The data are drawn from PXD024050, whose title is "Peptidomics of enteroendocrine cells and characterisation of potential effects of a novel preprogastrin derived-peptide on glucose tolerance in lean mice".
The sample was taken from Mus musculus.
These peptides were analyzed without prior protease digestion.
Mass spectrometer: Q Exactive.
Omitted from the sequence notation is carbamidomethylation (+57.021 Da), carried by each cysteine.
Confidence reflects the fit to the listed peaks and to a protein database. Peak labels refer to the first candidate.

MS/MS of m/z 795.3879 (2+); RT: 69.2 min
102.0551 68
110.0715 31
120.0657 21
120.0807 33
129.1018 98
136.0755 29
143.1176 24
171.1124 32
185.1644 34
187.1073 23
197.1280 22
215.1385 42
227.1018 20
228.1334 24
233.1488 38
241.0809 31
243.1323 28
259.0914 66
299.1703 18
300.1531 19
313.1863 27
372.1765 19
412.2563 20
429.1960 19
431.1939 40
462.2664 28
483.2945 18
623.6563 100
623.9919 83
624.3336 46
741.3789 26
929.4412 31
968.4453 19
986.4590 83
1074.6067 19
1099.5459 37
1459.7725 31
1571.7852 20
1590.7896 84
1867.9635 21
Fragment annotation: 120.0657 y1 +T, 233.1488 y2 +I, 171.1124 b2 +VA, 228.1334 b3 +G, 299.1703 b4 +A, 412.2563 b5 +L, 483.2945 b6 +A, 741.3789 b8 +EE, 929.4412 b10 +GM, 986.4590 b11 +G, 1099.5459 b12 +L, 102.0551 y1-H2O, 215.1385 y2-H2O, 968.4453 b11-H2O, 143.1176 a2, 300.1531 int(GLE), 313.1863 int(AGAL), 372.1765 int(LEE), 429.1960 int(GLEE), 431.1939 int(MGLE)
Candidate peptides: {"VAGALAEEGMGLEEIT": "99%"}
PTMs: none; Molecular formula: C67H112N16O26S; Error: -2.6 ppm; Matched intensity: 42%; Backbone bonds with an ion: 11 of 15; Organism: Mus musculus; Measured neutral mass: 1588.761 Da; Residues the ladder does not order: V1-A2, G9-M10